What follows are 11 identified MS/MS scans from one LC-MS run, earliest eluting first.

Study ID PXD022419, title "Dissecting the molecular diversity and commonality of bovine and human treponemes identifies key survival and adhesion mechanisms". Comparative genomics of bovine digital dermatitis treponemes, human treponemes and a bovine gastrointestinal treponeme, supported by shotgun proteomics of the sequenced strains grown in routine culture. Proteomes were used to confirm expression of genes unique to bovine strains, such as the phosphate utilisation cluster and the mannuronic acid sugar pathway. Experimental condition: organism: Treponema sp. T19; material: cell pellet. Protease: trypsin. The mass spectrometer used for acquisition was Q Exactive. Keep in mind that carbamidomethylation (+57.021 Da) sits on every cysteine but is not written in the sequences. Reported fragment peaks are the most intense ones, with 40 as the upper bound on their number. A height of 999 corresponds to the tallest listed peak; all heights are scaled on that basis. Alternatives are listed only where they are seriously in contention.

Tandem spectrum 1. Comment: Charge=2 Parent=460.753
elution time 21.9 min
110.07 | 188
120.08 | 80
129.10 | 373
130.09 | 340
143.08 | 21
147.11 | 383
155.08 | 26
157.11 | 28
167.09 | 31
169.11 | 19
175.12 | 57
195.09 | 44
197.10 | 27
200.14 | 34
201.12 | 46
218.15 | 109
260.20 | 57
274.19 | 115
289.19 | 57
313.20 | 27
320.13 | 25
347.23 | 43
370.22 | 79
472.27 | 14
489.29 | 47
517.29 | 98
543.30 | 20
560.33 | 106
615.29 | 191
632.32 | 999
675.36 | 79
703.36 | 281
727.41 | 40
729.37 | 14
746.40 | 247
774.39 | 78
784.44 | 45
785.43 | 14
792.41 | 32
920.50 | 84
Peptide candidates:
* RGVGFDAAK (prob. 99%)
Interpreted peaks: [(147.11, "y1"), (218.15, "y2"), (289.19, "y3"), (313.20, "b3"), (370.22, "b4"), (517.29, "b5"), (632.32, "b6"), (703.36, "b7"), (774.39, "b8"), (129.10, "y1-H2O"), (130.09, "y1-NH3"), (200.14, "y2-H2O"), (201.12, "y2-NH3"), (197.10, "b2-NH3"), (615.29, "b6-NH3"), (489.29, "a5"), (675.36, "a7"), (746.40, "a8"), (920.50, "precursor"), (143.08, "int(AA)"), (320.13, "int(GFD)"), (120.08, "F immonium")]

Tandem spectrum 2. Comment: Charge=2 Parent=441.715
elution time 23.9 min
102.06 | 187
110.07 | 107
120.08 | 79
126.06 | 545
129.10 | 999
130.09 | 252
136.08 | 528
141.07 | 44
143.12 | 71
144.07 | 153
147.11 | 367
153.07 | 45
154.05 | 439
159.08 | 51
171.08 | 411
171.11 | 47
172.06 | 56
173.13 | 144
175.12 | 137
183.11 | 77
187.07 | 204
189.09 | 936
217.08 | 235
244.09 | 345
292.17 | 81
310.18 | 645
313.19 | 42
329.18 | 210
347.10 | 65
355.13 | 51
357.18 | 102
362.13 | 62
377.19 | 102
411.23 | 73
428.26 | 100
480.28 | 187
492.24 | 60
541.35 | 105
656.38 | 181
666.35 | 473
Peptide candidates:
* SEGEGLYK (prob. 99%)
Interpreted peaks: [(147.11, "y1"), (310.18, "y2"), (480.28, "y4"), (666.35, "y6"), (217.08, "b2"), (129.10, "y1-H2O"), (130.09, "y1-NH3"), (292.17, "y2-H2O"), (189.09, "a2"), (143.12, "int(GL-CO)"), (159.08, "int(EG-CO)"), (171.11, "int(GL)"), (187.07, "int(EG)"), (244.09, "int(GEG)"), (357.18, "int(GEGL)"), (102.06, "E immonium"), (136.08, "Y immonium")]

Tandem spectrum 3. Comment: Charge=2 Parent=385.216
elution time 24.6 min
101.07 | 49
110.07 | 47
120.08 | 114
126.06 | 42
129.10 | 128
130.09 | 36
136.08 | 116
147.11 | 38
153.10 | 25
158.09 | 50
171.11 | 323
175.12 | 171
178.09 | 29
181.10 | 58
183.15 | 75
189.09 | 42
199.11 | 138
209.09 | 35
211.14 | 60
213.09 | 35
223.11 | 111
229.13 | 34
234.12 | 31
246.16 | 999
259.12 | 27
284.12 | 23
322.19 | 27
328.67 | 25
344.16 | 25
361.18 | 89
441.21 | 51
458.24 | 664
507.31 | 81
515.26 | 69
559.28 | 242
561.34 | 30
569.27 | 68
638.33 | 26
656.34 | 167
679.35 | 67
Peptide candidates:
* LPTPDAR (prob. 99%)
Interpreted peaks: [(175.12, "y1"), (246.16, "y2"), (361.18, "y3"), (458.24, "y4"), (559.28, "y5"), (656.34, "y6"), (328.67, "y6^2"), (211.14, "b2"), (158.09, "y1-NH3"), (229.13, "y2-NH3"), (344.16, "y3-NH3"), (441.21, "y4-NH3"), (638.33, "y6-H2O"), (183.15, "a2"), (171.11, "int(PT-CO)"), (181.10, "int(PT-H2O)"), (199.11, "int(PT)"), (213.09, "int(PD)"), (284.12, "int(PDA)")]

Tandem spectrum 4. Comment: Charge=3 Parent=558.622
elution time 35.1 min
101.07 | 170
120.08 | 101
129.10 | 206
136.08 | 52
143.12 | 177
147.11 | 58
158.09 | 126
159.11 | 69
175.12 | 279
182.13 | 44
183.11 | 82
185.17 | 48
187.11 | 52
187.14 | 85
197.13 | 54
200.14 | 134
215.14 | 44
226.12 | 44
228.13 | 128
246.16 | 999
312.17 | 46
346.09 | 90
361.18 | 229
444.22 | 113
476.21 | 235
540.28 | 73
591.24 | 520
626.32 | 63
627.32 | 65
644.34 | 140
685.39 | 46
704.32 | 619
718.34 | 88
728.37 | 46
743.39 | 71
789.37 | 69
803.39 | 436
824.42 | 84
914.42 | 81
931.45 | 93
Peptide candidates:
* SNKNISVQVIDDDAR (prob. 99%)
Interpreted peaks: [(175.12, "y1"), (246.16, "y2"), (361.18, "y3"), (476.21, "y4"), (591.24, "y5"), (704.32, "y6"), (803.39, "y7"), (931.45, "y8"), (444.22, "b4"), (158.09, "y1-NH3"), (914.42, "y8-NH3"), (728.37, "y13-NH3^2"), (312.17, "b3-H2O"), (540.28, "b5-NH3"), (626.32, "b6-H2O"), (627.32, "b6-NH3"), (159.11, "int(SV-CO)"), (187.11, "int(SV)"), (200.14, "int(NI-CO)"), (228.13, "int(NI)"), (346.09, "int(DDD)"), (101.07, "Q immonium")]

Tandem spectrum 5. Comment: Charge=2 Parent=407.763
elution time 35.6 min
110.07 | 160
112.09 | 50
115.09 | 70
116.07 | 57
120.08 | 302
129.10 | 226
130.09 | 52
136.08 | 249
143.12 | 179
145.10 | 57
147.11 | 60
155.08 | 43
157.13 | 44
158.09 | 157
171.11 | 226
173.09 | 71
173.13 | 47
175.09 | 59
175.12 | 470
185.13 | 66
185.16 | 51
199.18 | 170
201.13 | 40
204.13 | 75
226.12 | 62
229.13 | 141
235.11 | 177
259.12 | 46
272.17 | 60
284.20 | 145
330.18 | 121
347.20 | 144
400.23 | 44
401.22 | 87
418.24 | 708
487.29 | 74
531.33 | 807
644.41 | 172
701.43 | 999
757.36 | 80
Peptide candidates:
* IGIIATAR (prob. 99%)
Interpreted peaks: [(175.12, "y1"), (347.20, "y3"), (418.24, "y4"), (531.33, "y5"), (644.41, "y6"), (701.43, "y7"), (171.11, "b2"), (284.20, "b3"), (158.09, "y1-NH3"), (229.13, "y2-NH3"), (330.18, "y3-NH3"), (400.23, "y4-H2O"), (401.22, "y4-NH3"), (143.12, "a2"), (145.10, "int(AT-CO)"), (155.08, "int(AT-H2O)"), (157.13, "int(IA-CO)"), (173.09, "int(AT)"), (185.13, "int(IA)"), (112.09, "R-NH3 immonium")]

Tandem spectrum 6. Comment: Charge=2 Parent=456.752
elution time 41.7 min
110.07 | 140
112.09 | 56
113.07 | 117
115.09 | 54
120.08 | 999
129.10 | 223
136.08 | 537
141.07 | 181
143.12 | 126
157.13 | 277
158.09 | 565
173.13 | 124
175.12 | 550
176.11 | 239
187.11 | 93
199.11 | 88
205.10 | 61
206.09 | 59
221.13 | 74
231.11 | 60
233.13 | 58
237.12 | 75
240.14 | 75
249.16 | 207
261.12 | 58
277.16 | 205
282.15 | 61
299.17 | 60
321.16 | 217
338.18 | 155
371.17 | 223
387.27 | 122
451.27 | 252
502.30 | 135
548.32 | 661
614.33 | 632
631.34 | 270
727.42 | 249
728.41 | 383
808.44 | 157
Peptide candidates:
* NALYLYR (prob. 99%)
Interpreted peaks: [(175.12, "y1"), (338.18, "y2"), (451.27, "y3"), (614.33, "y4"), (727.42, "y5"), (299.17, "b3"), (321.16, "y2-NH3"), (282.15, "b3-NH3"), (158.09, "a2"), (112.09, "R-NH3 immonium"), (136.08, "Y immonium")]

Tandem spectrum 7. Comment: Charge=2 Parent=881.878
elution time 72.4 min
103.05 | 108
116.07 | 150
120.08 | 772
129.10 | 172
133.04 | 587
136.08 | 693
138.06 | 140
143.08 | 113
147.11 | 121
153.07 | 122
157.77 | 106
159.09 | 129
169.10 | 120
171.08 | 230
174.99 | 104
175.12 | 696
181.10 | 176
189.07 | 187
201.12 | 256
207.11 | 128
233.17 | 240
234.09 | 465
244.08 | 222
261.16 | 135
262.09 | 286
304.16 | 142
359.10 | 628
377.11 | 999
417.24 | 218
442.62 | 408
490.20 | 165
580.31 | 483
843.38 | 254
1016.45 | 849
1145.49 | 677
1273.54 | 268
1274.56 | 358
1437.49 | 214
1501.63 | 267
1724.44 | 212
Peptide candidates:
* CTDLQECFEYLER (prob. 99%)
Interpreted peaks: [(175.12, "y1"), (304.16, "y2"), (417.24, "y3"), (580.31, "y4"), (1016.45, "y7"), (1145.49, "y8"), (1273.54, "y9"), (262.09, "b2"), (377.11, "b3"), (490.20, "b4"), (244.08, "b2-H2O"), (359.10, "b3-H2O"), (133.04, "a1"), (234.09, "a2"), (120.08, "F immonium"), (136.08, "Y immonium")]

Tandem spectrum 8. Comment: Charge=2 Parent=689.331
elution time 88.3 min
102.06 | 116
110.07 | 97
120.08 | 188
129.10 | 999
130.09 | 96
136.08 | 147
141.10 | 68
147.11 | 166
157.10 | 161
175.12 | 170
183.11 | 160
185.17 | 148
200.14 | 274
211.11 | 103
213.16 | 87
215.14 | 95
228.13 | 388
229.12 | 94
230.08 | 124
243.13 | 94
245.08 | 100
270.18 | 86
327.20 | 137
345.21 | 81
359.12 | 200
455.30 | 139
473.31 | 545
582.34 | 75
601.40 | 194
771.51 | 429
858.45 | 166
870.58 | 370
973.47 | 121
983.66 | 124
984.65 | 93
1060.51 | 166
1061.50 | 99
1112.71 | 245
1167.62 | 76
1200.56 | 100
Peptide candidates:
* LGM[Oxidation]SDFEFFIR (prob. 90%)
Interpreted peaks: [(175.12, "y1"), (582.34, "y4"), (858.45, "y6"), (973.47, "y7"), (1060.51, "y8"), (1200.56, "y10-CH4SO"), (102.06, "E immonium"), (120.08, "F immonium")]

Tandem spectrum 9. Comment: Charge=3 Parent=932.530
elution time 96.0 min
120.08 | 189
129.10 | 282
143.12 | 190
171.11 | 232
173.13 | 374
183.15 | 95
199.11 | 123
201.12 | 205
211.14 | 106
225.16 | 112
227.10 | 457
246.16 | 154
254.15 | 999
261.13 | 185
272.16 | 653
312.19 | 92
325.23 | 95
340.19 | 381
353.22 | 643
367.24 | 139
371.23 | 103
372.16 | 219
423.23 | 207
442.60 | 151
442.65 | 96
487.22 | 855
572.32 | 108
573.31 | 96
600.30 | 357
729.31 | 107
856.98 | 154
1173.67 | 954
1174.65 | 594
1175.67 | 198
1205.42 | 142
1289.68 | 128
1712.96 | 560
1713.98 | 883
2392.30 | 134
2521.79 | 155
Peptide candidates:
* GITVLPEIM[Oxidation]IPLTIDPKEFAILEAR (prob. 90%)
Interpreted peaks: [(246.16, "y2"), (1173.67, "y10"), (1712.96, "y15"), (856.98, "y15^2"), (171.11, "b2"), (272.16, "b3"), (371.23, "b4"), (254.15, "b3-H2O"), (353.22, "b4-H2O"), (143.12, "a2"), (173.13, "int(TV-CO)"), (199.11, "int(PE-CO)"), (201.12, "int(TV)"), (211.14, "int(LP)"), (227.10, "int(PE)"), (261.13, "int(IM[Oxidation])"), (312.19, "int(PLT)"), (340.19, "int(LPE)"), (487.22, "int(PEIM[Oxidation])"), (600.30, "int(PEIM[Oxidation]I)"), (120.08, "F immonium")]

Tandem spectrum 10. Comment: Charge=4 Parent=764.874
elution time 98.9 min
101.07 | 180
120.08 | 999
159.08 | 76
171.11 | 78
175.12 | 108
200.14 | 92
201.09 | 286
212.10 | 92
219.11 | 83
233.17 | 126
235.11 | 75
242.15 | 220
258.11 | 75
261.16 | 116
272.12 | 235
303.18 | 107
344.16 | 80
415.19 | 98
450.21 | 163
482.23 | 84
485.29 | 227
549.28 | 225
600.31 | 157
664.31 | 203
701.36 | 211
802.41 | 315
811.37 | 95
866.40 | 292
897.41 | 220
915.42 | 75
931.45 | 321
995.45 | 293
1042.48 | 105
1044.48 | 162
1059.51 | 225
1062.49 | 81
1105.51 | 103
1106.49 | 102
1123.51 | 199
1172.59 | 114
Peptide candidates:
* ASANAQDGISFIQVAEAFLQETTDVM[Oxidation]QR (prob. 90%)
Interpreted peaks: [(175.12, "y1"), (303.18, "y2"), (450.21, "y3"), (549.28, "y4"), (664.31, "y5"), (866.40, "y7"), (995.45, "y8"), (1123.51, "y9"), (159.08, "b2"), (344.16, "b4"), (415.19, "b5"), (915.42, "b10"), (1062.49, "b11"), (485.29, "y4-CH4SO"), (600.31, "y5-CH4SO"), (701.36, "y6-CH4SO"), (802.41, "y7-CH4SO"), (931.45, "y8-CH4SO"), (1059.51, "y9-CH4SO"), (1105.51, "y9-H2O"), (1106.49, "y9-NH3"), (1172.59, "y10-CH4SO"), (212.10, "b3-H2O"), (811.37, "b9-NH3"), (897.41, "b10-H2O"), (1044.48, "b11-H2O"), (171.11, "int(GI)"), (201.09, "int(AE)"), (219.11, "int(AF)"), (233.17, "int(FI-CO)"), (235.11, "int(SF)"), (242.15, "int(IQ)"), (258.11, "int(QE)"), (261.16, "int(FI)"), (272.12, "int(AEA)"), (120.08, "F immonium")]

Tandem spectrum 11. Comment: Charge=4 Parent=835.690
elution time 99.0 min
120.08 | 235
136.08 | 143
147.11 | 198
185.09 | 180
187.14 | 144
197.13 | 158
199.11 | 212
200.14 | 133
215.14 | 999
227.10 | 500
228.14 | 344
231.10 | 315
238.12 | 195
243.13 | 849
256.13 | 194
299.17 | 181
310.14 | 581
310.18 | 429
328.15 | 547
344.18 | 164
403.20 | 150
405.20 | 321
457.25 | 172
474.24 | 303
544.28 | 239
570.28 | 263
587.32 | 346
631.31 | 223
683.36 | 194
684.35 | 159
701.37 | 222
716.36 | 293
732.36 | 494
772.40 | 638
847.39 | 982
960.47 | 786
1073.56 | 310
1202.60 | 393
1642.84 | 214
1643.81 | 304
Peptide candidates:
* IEPSAFALNALTELNLPETLELIDTSSFYK (prob. 90%)
Interpreted peaks: [(147.11, "y1"), (310.18, "y2"), (457.25, "y3"), (544.28, "y4"), (631.31, "y5"), (732.36, "y6"), (847.39, "y7"), (960.47, "y8"), (1073.56, "y9"), (1202.60, "y10"), (243.13, "b2"), (716.36, "b7"), (215.14, "a2"), (185.09, "int(PS)"), (199.11, "int(EP-CO)"), (200.14, "int(LN-CO)"), (227.10, "int(EP)"), (228.14, "int(LN)"), (231.10, "int(TE)"), (238.12, "int(PSA-H2O)"), (256.13, "int(PSA)"), (299.17, "int(ALN)"), (310.14, "int(PET-H2O)"), (328.15, "int(PET)"), (344.18, "int(LTE)"), (403.20, "int(PSAF)"), (474.24, "int(PSAFA)"), (570.28, "int(PETLE)"), (587.32, "int(PSAFAL)"), (683.36, "int(PETLEL)"), (120.08, "F immonium"), (136.08, "Y immonium")]